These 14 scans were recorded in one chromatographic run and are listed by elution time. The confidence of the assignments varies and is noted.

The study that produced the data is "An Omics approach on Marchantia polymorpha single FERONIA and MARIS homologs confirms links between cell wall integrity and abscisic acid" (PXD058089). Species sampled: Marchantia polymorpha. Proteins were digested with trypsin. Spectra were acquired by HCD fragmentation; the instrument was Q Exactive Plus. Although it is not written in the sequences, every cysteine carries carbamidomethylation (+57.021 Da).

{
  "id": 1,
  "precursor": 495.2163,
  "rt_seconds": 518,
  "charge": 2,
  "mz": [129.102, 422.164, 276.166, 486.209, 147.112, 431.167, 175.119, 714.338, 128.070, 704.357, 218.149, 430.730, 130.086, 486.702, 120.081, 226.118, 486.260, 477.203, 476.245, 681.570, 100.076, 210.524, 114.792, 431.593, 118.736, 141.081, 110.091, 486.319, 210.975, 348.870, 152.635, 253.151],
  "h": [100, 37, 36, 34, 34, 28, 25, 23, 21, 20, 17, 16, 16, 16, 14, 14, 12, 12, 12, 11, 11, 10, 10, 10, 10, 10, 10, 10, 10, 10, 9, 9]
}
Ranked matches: not identified
Observed mass: 988.418 Da

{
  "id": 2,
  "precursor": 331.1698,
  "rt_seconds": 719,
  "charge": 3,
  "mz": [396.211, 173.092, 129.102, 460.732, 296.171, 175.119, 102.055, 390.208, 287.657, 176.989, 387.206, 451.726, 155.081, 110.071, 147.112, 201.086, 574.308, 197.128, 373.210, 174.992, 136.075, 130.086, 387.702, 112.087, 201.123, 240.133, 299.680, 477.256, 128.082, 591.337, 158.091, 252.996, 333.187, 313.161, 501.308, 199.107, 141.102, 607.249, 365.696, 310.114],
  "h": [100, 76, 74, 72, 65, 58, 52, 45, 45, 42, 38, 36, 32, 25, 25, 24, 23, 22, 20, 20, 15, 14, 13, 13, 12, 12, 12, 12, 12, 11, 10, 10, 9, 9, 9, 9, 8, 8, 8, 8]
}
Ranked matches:
1. AEEAPYRR, likely
Observed mass: 990.488 Da
Fragment ions: 102.055 -> imm(E), 112.087 -> imm(R-NH3), 136.075 -> imm(Y), 158.091 -> y1-NH3+, 173.092 -> a2+, 175.119 -> y1+, 201.086 -> b2+, 287.657 -> y4-NH3++, 296.171 -> y4++, 387.206 -> y6-H2O++, 396.211 -> y6++, 451.726 -> y7-H2O++, 460.732 -> y7++, 477.256 -> y3-NH3+, 574.308 -> y4-NH3+, 591.337 -> y4+

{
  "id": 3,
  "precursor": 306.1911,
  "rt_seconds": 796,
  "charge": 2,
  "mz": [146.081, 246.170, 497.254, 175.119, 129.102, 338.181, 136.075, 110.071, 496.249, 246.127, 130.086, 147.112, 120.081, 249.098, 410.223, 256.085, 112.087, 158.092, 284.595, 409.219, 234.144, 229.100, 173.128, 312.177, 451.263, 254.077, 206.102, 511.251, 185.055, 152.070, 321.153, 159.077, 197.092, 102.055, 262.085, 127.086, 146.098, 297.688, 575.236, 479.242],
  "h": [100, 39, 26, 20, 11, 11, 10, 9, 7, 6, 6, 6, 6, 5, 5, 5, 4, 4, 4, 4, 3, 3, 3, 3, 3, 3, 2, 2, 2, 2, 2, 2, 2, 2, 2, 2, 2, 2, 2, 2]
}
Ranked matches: not identified
Observed mass: 610.368 Da

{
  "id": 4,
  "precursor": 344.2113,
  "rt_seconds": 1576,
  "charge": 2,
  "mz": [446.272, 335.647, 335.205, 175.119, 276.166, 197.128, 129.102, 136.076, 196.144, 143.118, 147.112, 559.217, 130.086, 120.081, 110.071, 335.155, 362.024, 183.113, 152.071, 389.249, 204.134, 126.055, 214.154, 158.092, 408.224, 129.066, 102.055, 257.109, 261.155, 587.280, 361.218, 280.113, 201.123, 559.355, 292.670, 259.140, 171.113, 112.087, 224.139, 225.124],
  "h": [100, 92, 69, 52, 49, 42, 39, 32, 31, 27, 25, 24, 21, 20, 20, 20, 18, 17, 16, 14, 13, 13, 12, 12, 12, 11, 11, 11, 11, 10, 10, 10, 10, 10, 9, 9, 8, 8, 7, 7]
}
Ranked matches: not identified
Observed mass: 686.408 Da

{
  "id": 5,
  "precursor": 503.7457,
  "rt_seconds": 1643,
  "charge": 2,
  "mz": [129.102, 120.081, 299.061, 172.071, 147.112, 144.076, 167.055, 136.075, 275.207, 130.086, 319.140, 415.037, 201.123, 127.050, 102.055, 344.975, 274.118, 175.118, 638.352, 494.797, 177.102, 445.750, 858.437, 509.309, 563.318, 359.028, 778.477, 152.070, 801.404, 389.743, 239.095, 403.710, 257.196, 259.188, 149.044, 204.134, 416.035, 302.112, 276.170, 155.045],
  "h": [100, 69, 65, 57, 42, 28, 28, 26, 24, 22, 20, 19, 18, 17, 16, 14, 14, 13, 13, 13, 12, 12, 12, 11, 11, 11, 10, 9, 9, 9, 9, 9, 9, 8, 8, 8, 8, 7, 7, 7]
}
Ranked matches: unassigned
Observed mass: 1005.477 Da

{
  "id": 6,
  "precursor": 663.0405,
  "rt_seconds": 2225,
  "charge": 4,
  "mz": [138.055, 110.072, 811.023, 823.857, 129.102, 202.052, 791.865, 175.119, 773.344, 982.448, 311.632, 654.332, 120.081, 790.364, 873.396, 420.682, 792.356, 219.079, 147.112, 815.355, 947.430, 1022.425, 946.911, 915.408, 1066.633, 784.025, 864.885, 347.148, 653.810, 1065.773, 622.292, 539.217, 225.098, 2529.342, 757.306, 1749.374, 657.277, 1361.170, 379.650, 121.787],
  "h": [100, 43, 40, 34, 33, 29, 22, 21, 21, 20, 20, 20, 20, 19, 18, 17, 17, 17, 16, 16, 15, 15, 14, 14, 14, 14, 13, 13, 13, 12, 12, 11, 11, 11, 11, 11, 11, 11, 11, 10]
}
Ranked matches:
1. AM[+15.9949]GGSEHAFVTGETVHTNGM[+15.9949]EGGGQR, very likely
Mods: oxidation on M2 and oxidation on M20
Elemental formula: C106H165N35O41S2
Precursor mass error: -0.6 ppm
Explained intensity: 38%
Observed mass: 2648.133 Da
Fragment ions: 110.072 -> imm(H), 120.081 -> imm(F), 175.119 -> y1+, 219.079 -> b2+, 773.344 -> y15++, 791.865 -> y16-CH4SO++, 811.023 -> y24+++, 815.355 -> y16-NH3++, 823.857 -> y16++, 864.885 -> b17++, 873.396 -> y17++, 982.448 -> y19++, 1022.425 -> y10+

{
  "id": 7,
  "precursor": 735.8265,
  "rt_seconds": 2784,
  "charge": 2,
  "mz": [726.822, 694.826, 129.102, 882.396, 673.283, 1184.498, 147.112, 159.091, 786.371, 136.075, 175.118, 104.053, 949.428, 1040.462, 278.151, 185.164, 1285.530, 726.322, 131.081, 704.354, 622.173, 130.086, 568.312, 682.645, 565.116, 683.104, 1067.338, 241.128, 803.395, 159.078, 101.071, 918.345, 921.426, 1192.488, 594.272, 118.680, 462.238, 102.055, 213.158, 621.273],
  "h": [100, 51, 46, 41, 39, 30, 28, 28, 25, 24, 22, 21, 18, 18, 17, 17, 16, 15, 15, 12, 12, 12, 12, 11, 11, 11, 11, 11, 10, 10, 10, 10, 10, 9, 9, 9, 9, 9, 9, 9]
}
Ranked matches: unknown
Observed mass: 1469.638 Da

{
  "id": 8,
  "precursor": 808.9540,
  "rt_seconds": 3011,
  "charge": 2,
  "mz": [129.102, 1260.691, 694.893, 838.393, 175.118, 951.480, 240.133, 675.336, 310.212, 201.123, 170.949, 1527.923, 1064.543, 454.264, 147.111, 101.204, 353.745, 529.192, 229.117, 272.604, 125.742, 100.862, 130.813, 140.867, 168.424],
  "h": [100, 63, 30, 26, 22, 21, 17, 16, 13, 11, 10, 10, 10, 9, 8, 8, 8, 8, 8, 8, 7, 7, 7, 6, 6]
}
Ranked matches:
1. VEKPVLLYGQAGQSK, near certain
Mods: none
Elemental formula: C73H121N19O22
Precursor mass error: +0.1 ppm
Explained intensity: 69%
Protein: protein-serine/threonine phosphatase (AXG93_3817s1250, A0A176W298)
Observed mass: 1615.893 Da
Fragment ions: 129.102 -> y1-H2O+, 147.111 -> y1+, 201.123 -> a2+, 229.117 -> b2+, 310.212 -> internal PVL, 454.264 -> b4+, 675.336 -> y7+, 694.893 -> y13++, 838.393 -> y8+, 951.480 -> y9+, 1260.691 -> y12+

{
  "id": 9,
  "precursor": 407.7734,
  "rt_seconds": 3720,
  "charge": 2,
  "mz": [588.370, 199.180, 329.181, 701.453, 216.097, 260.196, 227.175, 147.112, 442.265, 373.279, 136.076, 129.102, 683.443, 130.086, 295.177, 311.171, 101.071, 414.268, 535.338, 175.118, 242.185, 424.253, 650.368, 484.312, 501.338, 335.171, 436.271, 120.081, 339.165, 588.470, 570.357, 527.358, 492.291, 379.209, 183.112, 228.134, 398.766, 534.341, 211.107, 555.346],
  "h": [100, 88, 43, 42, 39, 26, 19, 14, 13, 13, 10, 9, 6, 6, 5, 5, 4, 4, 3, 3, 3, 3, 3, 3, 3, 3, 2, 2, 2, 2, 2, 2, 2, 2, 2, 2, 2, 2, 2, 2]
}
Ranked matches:
1. LLSQILK, very likely
Mods: none
Elemental formula: C38H71N9O10
Precursor mass error: -0.2 ppm
Explained intensity: 90%
Observed mass: 813.532 Da
Fragment ions: 101.071 -> imm(Q), 129.102 -> y1-H2O+, 130.086 -> y1-NH3+, 147.112 -> y1+, 199.180 -> a2+, 216.097 -> internal SQ, 227.175 -> b2+, 242.185 -> y2-H2O+, 260.196 -> y2+, 311.171 -> internal LSQ-H2O, 329.181 -> internal LSQ, 373.279 -> y3+, 398.766 -> p-H2O++, 414.268 -> a4+, 424.253 -> b4-H2O+, 442.265 -> b4+, 484.312 -> y4-NH3+, 501.338 -> y4+, 555.346 -> b5+, 570.357 -> y5-H2O+, 588.370 -> y5+, 683.443 -> y6-H2O+, 701.453 -> y6+

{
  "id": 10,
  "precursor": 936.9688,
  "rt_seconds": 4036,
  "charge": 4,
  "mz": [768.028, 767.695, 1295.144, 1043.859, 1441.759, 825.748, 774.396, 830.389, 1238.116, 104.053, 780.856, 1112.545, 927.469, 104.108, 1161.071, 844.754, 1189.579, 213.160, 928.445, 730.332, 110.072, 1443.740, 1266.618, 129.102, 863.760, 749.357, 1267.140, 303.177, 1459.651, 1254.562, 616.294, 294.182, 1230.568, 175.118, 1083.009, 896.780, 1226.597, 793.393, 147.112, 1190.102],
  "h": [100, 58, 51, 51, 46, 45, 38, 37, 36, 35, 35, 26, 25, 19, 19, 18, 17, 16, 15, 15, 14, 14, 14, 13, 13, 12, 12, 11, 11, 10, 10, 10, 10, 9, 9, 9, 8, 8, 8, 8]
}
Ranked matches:
1. IESSQAPSVSAVGGPGPPSVALRPATGGESSSSGNGVHTR, toss-up
Observed mass: 3743.846 Da
Fragment ions: 110.072 -> imm(H), 175.118 -> y1+, 616.294 -> b6+, 774.396 -> y24+++, 793.393 -> y25+++, 825.748 -> y26+++, 844.754 -> y27+++, 863.760 -> y28+++, 896.780 -> y29+++, 1043.859 -> y34+++, 1112.545 -> y23++, 1161.071 -> y24++, 1189.579 -> y25++, 1238.116 -> y26++, 1266.618 -> y27++, 1295.144 -> y28++

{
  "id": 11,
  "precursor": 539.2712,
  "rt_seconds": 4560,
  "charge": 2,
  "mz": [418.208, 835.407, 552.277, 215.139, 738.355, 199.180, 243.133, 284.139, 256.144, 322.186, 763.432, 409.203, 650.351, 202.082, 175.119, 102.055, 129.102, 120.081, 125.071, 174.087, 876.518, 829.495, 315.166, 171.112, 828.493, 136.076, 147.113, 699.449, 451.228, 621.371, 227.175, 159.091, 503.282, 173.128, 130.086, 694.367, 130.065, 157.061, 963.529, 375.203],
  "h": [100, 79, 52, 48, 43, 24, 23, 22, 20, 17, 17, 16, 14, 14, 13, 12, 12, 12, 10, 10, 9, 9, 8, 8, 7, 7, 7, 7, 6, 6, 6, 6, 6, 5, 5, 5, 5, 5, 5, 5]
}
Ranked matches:
1. LEPWTEFR, near certain
Mods: none
Elemental formula: C51H72N12O14
Precursor mass error: -1.2 ppm
Explained intensity: 68%
Protein: RNA helicase (AXG93_4085s1010, A0A176WHG4)
Observed mass: 1076.528 Da
Fragment ions: 102.055 -> imm(E), 120.081 -> imm(F), 159.091 -> imm(W), 175.119 -> y1+, 215.139 -> a2+, 243.133 -> b2+, 256.144 -> internal PW-CO, 284.139 -> internal PW, 322.186 -> y2+, 409.203 -> y6-H2O++, 418.208 -> y6++, 451.228 -> y3+, 552.277 -> y4+, 738.355 -> y5+, 835.407 -> y6+

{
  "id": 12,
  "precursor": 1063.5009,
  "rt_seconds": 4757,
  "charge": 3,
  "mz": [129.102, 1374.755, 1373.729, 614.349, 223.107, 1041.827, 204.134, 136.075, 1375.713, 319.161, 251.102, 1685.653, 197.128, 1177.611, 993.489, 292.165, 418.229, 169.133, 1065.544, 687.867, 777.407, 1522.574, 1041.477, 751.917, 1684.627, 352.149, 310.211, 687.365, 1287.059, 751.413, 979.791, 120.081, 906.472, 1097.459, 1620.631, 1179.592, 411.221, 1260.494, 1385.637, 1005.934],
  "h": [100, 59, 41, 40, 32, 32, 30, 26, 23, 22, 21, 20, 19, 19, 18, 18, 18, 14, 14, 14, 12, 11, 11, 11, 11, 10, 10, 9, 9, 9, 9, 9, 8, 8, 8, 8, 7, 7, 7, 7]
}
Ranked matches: unidentified
Observed mass: 3187.481 Da

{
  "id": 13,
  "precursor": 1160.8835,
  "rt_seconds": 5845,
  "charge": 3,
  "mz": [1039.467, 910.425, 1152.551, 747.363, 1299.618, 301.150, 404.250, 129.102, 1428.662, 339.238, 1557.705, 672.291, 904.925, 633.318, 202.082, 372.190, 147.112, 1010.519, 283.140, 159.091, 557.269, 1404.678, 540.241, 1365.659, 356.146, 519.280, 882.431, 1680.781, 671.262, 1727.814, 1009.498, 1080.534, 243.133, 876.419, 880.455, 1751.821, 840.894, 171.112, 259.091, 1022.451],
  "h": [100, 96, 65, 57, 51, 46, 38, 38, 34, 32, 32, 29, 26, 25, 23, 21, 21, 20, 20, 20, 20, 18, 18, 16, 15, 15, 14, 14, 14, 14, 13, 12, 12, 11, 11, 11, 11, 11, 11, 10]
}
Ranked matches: unassigned
Observed mass: 3479.629 Da

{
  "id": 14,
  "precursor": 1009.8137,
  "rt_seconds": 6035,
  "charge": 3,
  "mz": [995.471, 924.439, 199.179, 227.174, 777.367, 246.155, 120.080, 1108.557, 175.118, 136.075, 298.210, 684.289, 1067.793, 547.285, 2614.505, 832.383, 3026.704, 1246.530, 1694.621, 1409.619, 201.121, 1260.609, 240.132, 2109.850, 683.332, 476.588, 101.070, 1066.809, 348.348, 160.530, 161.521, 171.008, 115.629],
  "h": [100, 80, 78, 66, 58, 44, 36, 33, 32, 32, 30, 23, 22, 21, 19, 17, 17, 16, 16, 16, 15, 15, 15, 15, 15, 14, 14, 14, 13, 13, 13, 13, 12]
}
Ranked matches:
1. LIAFYDDNHISIDGDTEIAFTESVDAR, very likely
Mods: none
Elemental formula: C133H199N33O48
Precursor mass error: +1.6 ppm
Explained intensity: 67%
Protein: transketolase (AXG93_3340s1130, A0A176VV86)
Observed mass: 3026.419 Da
Fragment ions: 120.080 -> imm(F), 136.075 -> imm(Y), 175.118 -> y1+, 199.179 -> a2+, 201.121 -> internal IS, 227.174 -> b2+, 246.155 -> y2+, 298.210 -> b3+, 547.285 -> y5+, 777.367 -> y7+, 924.439 -> y8+, 995.471 -> y9+, 1108.557 -> y10+